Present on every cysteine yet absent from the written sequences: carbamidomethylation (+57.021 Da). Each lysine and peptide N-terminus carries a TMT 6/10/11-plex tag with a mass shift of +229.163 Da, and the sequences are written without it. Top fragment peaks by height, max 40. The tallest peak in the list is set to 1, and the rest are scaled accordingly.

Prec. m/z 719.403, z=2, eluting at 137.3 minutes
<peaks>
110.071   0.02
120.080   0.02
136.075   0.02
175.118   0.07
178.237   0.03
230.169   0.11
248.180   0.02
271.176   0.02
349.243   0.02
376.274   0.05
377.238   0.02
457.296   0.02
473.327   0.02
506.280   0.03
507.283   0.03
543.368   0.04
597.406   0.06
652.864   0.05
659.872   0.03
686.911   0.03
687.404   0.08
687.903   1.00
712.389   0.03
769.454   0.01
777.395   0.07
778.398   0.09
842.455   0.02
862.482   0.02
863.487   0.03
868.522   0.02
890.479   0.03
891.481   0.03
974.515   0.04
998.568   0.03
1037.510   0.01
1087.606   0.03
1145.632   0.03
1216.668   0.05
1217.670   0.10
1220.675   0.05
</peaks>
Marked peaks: 120.080 is imm(F), 175.118 is y1, 230.169 is whole tag, 271.176 is y2-NH3, 349.243 is a1, 377.238 is b1, 506.280 is b2, 597.406 is y5-CH4SO, 687.404 is p-CH4SO^2+, 769.454 is y7-CH4SO, 777.395 is b5, 862.482 is a6, 868.522 is y8-CH4SO, 890.479 is b6, 1037.510 is b7
Possible peptides:
* FEVGDIM(ox)LIR [probable]
Modifications: oxidation on M7 | Molecular formula: C62[13C]4H109N14[15N]O18S | Theoretical neutral mass: 1436.7900 Da | Matched intensity: 24% | Neutral mass: 1436.791 Da | Order not fixed by the main ion series: V3-D5

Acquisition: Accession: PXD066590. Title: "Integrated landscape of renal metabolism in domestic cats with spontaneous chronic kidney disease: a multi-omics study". The sample comes from Felis catus. Peptides were generated by digestion with trypsin. MS/MS acquired on Orbitrap Fusion Lumos.